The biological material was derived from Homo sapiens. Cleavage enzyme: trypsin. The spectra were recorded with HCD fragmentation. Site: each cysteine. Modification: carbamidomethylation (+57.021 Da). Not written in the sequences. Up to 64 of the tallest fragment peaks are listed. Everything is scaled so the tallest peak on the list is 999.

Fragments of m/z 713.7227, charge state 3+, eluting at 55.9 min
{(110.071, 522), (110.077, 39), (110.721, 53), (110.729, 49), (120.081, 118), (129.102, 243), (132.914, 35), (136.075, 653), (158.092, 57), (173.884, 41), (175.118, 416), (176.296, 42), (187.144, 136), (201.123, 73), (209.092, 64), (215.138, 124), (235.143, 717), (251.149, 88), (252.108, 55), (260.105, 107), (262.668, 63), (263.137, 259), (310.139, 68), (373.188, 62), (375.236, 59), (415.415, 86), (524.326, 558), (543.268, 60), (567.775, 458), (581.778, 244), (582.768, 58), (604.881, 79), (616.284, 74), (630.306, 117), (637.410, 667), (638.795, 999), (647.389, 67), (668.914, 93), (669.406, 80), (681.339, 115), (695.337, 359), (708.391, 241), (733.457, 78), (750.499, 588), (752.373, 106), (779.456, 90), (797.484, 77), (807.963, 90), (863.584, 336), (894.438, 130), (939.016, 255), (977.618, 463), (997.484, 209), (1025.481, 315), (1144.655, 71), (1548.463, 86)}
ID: YVFDRVNMHNLLIHLVR
ID confidence: high, 99%
Formula: C98H155N29O23S | Precursor error: -5.1 ppm | Explained intensity: 73% | Backbone bonds with an ion: 11 of 16 | Taxon: Homo sapiens | Neutral mass: 2138.146 Da | Residues whose order the peaks leave open: Y1-V2, F3-D4, V6-N7, H14-V16
Labelled peaks:
  638.795 b10++
  235.143 a2
  637.410 y5
  136.075 Y immonium
  750.499 y6
  524.326 y4
  110.071 H immonium
  977.618 y8
  175.118 y1
  695.337 b11++
  863.584 y7
  1025.481 b8
  263.137 b2
  939.016 y15++
  581.778 b9++
  997.484 a8
  894.438 b7
  120.081 F immonium
  681.339 b5
  807.963 y13++
  251.149 int(IH)
  733.457 y6-NH3
  262.668 y4++
  158.092 y1-NH3
  252.108 int(HN)